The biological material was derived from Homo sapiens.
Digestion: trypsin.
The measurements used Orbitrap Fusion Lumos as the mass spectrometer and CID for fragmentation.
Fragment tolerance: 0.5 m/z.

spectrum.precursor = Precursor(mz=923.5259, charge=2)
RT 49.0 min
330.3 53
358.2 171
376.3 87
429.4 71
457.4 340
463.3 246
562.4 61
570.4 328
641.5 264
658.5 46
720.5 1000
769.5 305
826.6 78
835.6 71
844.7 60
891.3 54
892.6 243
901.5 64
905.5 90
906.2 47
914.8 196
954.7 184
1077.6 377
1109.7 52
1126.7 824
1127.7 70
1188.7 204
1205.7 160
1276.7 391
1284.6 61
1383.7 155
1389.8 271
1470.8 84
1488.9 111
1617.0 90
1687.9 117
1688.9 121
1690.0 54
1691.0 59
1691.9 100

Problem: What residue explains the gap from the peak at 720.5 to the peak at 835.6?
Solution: Measured gap 115.1 versus residue mass 115.0: a match to aspartate (D).

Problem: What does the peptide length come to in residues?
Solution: Residue count: 15.

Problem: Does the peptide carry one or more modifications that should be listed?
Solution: Yes, it has a TMT 6/10/11-plex tag on the N-terminus and a TMT 6/10/11-plex tag on K15.

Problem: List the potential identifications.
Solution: (tmt)-GAVLAQGQGDGTVSK(tmt)
Estimated confidence: confident
Other candidates: n/a

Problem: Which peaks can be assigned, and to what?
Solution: y5 (720.5), b10 (1126.7), y11 (1276.7), y9 (1077.6), b3 (457.4), b4 (570.4), b6 (769.5), y12 (1389.8), b5 (641.5), y2 (463.3), y7 (892.6), y10-NH3 (1188.7), prec-H2O++ (914.8), b8 (954.7), b2 (358.2), y10 (1205.7), b13 (1383.7), y13 (1488.9), y1 (376.3), b14 (1470.8), b7 (826.6), a3 (429.4), y6 (835.6), b10 isotope (1127.7), b12 (1284.6), y3 (562.4), a2 (330.3), b10-NH3 (1109.7)